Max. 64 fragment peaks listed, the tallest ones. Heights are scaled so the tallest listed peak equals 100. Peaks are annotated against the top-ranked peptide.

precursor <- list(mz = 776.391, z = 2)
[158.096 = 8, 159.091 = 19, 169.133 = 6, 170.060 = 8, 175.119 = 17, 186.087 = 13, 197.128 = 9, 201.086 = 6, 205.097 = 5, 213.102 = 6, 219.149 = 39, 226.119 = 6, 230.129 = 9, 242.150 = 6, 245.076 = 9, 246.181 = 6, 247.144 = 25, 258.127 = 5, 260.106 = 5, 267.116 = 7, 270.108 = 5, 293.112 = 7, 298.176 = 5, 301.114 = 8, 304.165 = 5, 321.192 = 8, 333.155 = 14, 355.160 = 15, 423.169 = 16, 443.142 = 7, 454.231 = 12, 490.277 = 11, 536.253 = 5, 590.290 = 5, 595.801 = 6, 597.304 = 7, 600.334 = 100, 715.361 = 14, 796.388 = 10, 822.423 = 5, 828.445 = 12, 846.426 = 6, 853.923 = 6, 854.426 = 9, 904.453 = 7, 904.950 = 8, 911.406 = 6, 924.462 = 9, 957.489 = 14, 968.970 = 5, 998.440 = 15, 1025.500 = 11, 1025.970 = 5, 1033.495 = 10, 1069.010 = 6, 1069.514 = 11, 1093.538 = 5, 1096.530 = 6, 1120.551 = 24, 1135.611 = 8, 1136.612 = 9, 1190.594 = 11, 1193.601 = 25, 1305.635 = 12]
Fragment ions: 246.181 is y2; 600.334 is y6; 715.361 is y7; 828.445 is y8; 957.489 is y9; 1120.551 is y10; 1305.635 is y12; 247.144 is b2; 304.165 is b3; 219.149 is a2; 226.119 is int(PGA); 270.108 is int(DPG); 333.155 is int(FGQ); 355.160 is int(PGAE); 454.231 is int(PGAEV)
Plausible peptides:
#1 VFGQYEIDPGAEVK (99%)
Modifications: none
Molecular formula: C71H106N16O23
Monoisotopic mass: 1550.7617 Da
Matched intensity: 42%
Precursor neutral mass: 1550.767 Da
Residues whose order the peaks leave open: V1-F2, P9-E12, V13-K14
Probably mixed in: YMQLVPVTSNPATGAAHAAEAAR (3+, m/z 776.06): 175.119 is y1; 423.169 is b3; 536.253 is b4; 924.462 is y10; 1193.601 is y13

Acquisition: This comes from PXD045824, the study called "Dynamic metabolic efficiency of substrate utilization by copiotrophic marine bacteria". Species listed for the study: Alteromonas macleodii and Ruegeria pomeroyi DSS-3. Recorded for this sample: strain: DSS-3; material: cells; medium: glucose + acetate. The proteins were cleaved with trypsin. Measured on Orbitrap Fusion.